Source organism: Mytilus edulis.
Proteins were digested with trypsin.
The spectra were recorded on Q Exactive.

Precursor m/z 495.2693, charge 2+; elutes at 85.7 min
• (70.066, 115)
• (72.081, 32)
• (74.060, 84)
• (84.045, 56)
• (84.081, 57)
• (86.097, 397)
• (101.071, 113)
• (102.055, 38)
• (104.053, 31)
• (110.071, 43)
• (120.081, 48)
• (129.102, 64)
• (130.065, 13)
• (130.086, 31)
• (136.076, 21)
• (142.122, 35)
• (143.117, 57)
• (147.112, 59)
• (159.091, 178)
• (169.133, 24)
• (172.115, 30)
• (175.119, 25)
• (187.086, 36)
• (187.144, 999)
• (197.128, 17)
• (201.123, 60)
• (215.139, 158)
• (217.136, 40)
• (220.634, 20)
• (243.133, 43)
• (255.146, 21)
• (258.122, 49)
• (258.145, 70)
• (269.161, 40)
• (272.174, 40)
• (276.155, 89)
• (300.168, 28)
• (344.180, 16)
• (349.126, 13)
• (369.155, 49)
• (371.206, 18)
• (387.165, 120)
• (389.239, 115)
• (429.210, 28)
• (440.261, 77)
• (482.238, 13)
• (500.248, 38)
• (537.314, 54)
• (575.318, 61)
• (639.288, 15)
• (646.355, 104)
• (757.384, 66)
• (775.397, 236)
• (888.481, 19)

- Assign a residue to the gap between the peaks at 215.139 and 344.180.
  A difference of 129.041 is observed; it matches glutamate (E), residue mass 129.043.

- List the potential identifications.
  TLEAWLEK, probability 0.99

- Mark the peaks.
  187.144 = a2 | 86.097 = imm(L/I) | 775.397 = y6 | 159.091 = imm(W) | 215.139 = b2 | 387.165 = int. EAW | 389.239 = y3 | 646.355 = y5 | 276.155 = y2 | 74.060 = a1 | 258.145 = y2-H2O | 757.384 = y6-H2O | 129.102 = y1-H2O | 575.318 = y4 | 147.112 = y1 | 84.081 = imm(K-NH3) | 84.045 = imm(E-H2O) | 369.155 = int. EAW-H2O | 258.122 = int. AW | 243.133 = int. LE | 272.174 = int. WL-CO | 102.055 = imm(E) | 500.248 = int. LEAW | 130.086 = y1-NH3 | 429.210 = int. WLE | 300.168 = int. WL | 888.481 = y7 | 371.206 = int. AWL | 197.128 = b2-H2O | 344.180 = b3

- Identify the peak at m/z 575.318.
  The peak at m/z 575.318 comes from y4, that is, the last 4 residues (WLEK), charge 1+.